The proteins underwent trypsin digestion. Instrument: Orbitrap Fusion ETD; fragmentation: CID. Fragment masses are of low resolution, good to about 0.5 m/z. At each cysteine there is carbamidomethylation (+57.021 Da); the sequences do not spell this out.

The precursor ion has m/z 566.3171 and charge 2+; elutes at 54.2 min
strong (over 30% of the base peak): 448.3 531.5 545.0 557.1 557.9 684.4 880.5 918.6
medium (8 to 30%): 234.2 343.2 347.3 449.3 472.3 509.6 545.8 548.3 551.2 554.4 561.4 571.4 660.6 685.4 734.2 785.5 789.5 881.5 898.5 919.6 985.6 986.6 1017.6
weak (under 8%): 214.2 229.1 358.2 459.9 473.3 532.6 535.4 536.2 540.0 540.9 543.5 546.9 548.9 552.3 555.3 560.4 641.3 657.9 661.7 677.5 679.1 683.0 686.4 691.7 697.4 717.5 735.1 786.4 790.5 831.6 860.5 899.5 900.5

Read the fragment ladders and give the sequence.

Since the precursor at m/z 566.3171 has charge 2+, its neutral mass is 1130.620 Da.

The y ladder begins at 19.018 (water plus a proton) and is read from the C-terminus:
y2 234.2: +215.2 = tentatively K/Q + S, or N + T, order unknown
y3 347.3: +113.1 = L/I
y4 448.3: +101.0 = T
y5 561.4: +113.1 = L/I
y6 660.6: +99.2 = V
y7 789.5: +128.9 = E
y8 918.6: +129.1 = E
y9 1017.6: +99.0 = V
The whole peptide (MH+) lies 114.0 above the last y ion, matching tentatively N, or G + G

b-ion series, N-terminus onward, starting at 1.007 (a proton):
b2 214.2: +213.2 = tentatively G + R, or N + V, order unknown
b3 343.2: +129.0 = E
b4 472.3: +129.1 = E
b5 571.4: +99.1 = V
b6 684.4: +113.0 = L/I
b7 785.5: +101.1 = T
b8 898.5: +113.0 = L/I
b9 985.6: +87.1 = S
MH+ minus water minus the last b ion: 128.0 = K/Q

Reading, N- to C-terminus: [114.0]VEEVLTLS(K/Q) (unresolved stretches are given as masses). Mass does not tell L from I, so L stands for either.

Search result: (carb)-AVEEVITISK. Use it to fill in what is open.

114.0 Da is (carb)-A, whose residues add up to 114.043.
Whole peptide: calculated 1130.618 Da, measured 1130.620.

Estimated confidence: very likely, 90%
Peak assignments: b2 (214.2), y2 (234.2), b3 (343.2), y3 (347.3), y4 (448.3), y4 iso1 (449.3), y8^2+ (459.9), b4 (472.3), b4 iso1 (473.3), y9^2+ (509.6), y5-H2O (543.5), parent-H2O^2+ (557.1), y5 (561.4), b5 (571.4), y6 (660.6), y6 iso1 (661.7), b6 (684.4), b6 iso1 (685.4), b7 (785.5), b7 iso1 (786.4), y7 (789.5), y7 iso1 (790.5), b8-H2O (880.5), b8-H2O iso1 (881.5), b8 (898.5), b8 iso1 (899.5), y8 (918.6), y8 iso1 (919.6), b9 (985.6), b9 iso1 (986.6), y9 (1017.6)